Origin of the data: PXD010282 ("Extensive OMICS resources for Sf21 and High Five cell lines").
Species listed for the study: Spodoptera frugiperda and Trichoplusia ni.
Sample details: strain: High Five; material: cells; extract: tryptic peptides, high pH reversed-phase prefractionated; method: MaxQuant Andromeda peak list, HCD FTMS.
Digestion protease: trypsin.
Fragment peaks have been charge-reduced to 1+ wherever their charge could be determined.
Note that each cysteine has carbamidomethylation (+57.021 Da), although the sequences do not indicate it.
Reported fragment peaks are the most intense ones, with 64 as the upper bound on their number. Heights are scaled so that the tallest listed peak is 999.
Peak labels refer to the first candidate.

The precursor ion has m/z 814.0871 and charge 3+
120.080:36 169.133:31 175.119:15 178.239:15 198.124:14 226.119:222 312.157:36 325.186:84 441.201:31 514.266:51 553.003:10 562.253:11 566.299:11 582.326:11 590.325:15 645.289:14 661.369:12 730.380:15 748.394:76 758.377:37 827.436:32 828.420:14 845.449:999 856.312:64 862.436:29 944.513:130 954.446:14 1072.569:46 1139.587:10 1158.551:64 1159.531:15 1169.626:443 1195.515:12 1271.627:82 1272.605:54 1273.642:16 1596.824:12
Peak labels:
F immonium: 120.08
y1: 175.12
b2-NH3: 226.12
int. PVD: 312.16
int. PQV: 325.19
int. PVDE: 441.20
b5: 514.27
y5: 590.33
int. PVDEFG: 645.29
y6: 661.37
y7-H2O: 730.38
y7: 748.39
y8-H2O: 827.44
y8-NH3: 828.42
y8: 845.45
y9: 944.51
b9: 954.45
y10: 1072.57
b11: 1158.55
y11: 1169.63
b12: 1271.63
Call: NKDGVPVDEFGLPQVPSAVQTSR
Probability: 99%
Modifications: none; Monoisotopic mass: 2439.2394 Da; Mass error: +0.0 ppm; Explained intensity: 87%; Backbone bonds with an ion: 11 of 22; Measured neutral mass: 2439.239 Da; Residues whose order the peaks leave open: N1-V5, P6-E9, F10-G11, V19-S22